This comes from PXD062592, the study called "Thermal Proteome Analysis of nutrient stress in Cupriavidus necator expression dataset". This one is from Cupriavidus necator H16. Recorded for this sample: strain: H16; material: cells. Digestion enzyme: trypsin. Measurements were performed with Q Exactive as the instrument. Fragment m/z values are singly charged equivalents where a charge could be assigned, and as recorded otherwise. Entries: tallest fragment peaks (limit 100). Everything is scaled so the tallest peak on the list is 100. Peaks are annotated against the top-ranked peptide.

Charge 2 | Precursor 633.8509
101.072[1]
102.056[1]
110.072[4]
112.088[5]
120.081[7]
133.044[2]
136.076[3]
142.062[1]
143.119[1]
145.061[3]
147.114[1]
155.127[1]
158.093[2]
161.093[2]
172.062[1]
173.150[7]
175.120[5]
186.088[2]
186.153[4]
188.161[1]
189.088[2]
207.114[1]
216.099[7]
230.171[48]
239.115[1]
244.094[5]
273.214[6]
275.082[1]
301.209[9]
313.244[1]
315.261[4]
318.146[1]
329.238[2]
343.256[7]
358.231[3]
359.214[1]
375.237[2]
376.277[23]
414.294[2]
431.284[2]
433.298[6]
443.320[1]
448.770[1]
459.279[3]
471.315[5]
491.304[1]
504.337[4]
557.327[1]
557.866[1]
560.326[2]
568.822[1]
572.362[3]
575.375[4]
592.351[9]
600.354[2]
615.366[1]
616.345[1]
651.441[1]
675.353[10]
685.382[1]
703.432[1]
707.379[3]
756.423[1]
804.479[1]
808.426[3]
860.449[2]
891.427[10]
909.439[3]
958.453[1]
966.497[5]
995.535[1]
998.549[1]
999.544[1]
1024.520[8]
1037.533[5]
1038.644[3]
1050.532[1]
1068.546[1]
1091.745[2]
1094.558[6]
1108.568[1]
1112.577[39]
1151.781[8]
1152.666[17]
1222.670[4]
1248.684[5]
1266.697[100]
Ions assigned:
1266.697  p
230.171  tag ion
376.277  y1
891.427  b7
675.353  b5
301.209  b1
592.351  y3
273.214  a1
966.497  y7
358.231  b2
459.279  b3
707.379  y4
808.426  y5
560.326  b4
431.284  a3
491.304  y2
Assignment: (tmt)-AGTTDTDK(tmt) (very high)
Molecular formula: C47[13C]8H93N11[15N]2O20; Monoisotopic mass: 1265.6869 Da; Share of listed intensity explained: 49%; Observed mass: 1265.687 Da; Order not shown by the fragments: none